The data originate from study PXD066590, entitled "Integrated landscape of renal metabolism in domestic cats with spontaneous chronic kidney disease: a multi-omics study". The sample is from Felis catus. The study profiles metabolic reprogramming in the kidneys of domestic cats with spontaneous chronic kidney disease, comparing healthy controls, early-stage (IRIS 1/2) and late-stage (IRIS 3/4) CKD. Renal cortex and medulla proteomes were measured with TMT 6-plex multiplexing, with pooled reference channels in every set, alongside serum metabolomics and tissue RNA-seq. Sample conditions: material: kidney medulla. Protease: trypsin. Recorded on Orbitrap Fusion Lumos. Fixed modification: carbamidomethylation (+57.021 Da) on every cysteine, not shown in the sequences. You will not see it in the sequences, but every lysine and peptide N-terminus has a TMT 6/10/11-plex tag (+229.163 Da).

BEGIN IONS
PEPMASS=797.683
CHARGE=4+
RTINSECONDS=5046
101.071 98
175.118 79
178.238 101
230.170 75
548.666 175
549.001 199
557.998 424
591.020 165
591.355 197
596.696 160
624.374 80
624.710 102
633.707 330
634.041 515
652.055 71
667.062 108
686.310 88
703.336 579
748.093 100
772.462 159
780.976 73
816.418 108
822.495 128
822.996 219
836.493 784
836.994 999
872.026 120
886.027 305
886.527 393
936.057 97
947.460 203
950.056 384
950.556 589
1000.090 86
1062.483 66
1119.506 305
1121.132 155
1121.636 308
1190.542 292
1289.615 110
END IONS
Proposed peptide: IKEIRESTGAQVQVAGDMLPNSTER [fairly confident]
Modifications: only the fixed ones
Monoisotopic mass: 3186.7073 Da
Share of listed intensity explained: 81%
Bond coverage: 11 of 24
Precursor neutral mass: 3186.703 Da
Peak annotations:
m/z 175.118: y1
m/z 703.336: y6
m/z 816.418: y7
m/z 947.460: y8
m/z 1062.483: y9
m/z 1119.506: y10
m/z 1190.542: y11
m/z 1289.615: y12
m/z 772.462: b10(2+)
m/z 836.493: b11(2+)
m/z 557.998: b11(3+)
m/z 886.027: b12(2+)
m/z 591.020: b12(3+)
m/z 950.056: b13(2+)
m/z 633.707: b13(3+)
m/z 1121.132: b17(2+)
m/z 686.310: y6-NH3
m/z 101.071: imm. Q
m/z 230.170: cleaved tag
m/z 591.355: b12(3+) M+1
m/z 634.041: b13(3+) M+1
m/z 836.994: b11(2+) M+1
m/z 886.527: b12(2+) M+1
m/z 950.556: b13(2+) M+1
m/z 1121.636: b17(2+) M+1